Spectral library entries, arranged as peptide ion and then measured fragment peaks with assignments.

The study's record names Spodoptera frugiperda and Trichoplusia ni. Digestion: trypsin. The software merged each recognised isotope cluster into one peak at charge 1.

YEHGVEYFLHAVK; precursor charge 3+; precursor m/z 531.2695
120.08, 92 immonium F / 129.10, 48 y1-18 /
130.09, 22 y1-17 / 136.08, 100 immonium Y /
136.53, 9 / 143.12, 21 internal-AV-28 /
147.11, 49 y1 / 147.40, 22 /
147.42, 13 / 171.11, 49 internal-AV /
199.18, 12 / 215.14, 16 /
233.16, 24 / 265.12, 43 a2 /
270.18, 20 / 317.22, 19 y3 /
357.72, 15 y6^2 / 430.17, 13 b3 /
433.90, 16 y11^3 / 436.89, 12 /
454.28, 55 y4 / 513.27, 19 /
527.76, 16 / 567.36, 19 y5 /
586.27, 21 b5 / 618.69, 13 /
635.33, 12 / 650.34, 15 y11^2 /
663.77, 14 / 679.38, 77 /
714.43, 19 y6 / 715.31, 47 b6 /
718.71, 13 / 774.45, 15 /
792.46, 53 / 800.47, 16 /
879.37, 14 / 891.53, 49 /
922.45, 13 / 1025.45, 42 b8 /
1138.51, 17 b9
Probability: 99%

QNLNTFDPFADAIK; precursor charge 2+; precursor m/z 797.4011
120.08, 4 immonium F / 129.10, 3 y1-18 /
130.09, 5 y1-17 / 147.11, 11 y1 /
181.06, 7 / 198.09, 14 internal-NT-18 /
200.14, 3 internal-NL-28 / 209.06, 3 /
216.10, 7 internal-NT / 217.13, 4 internal-PF-28 /
225.10, 16 b2-18 / 226.08, 15 b2-17 /
228.13, 7 internal-NL / 243.11, 27 b2 /
245.13, 4 internal-PF / 258.11, 3 internal-ADA /
260.20, 5 y2 / 294.14, 8 /
311.17, 9 / 316.17, 6 internal-PFA /
331.23, 11 y3 / 338.18, 6 b3-18 /
339.17, 9 b3-17 / 356.19, 11 b3 /
360.16, 3 internal-FDP / 391.16, 6 /
408.19, 6 / 431.19, 23 internal-DPFA /
436.19, 3 / 446.26, 12 y4 /
452.23, 3 b4-18 / 453.21, 5 b4-17 /
461.17, 3 / 474.24, 4 /
502.23, 19 internal-PFADA / 509.24, 3 /
517.30, 10 y5 / 519.22, 5 /
536.24, 15 / 546.22, 5 /
554.26, 9 b5-17 / 587.32, 4 /
615.31, 10 internal-PFADAI / 617.26, 10 /
656.31, 3 / 664.37, 4 y6 /
743.41, 3 y7-18 / 761.42, 100 y7 /
764.32, 5 / 780.38, 3 /
815.37, 22 b7-18 / 865.37, 3 /
876.45, 25 y8 / 912.42, 4 b8-18 /
1023.52, 27 y9 / 1124.56, 21 y10 /
1220.59, 7 y11-18 / 1222.59, 3 /
1238.61, 23 y11 / 1245.57, 5 b11-18 /
1316.58, 5 b12-18 / 1351.69, 7 y12 /
1352.72, 4 / 1575.79, 11
Probability: 99%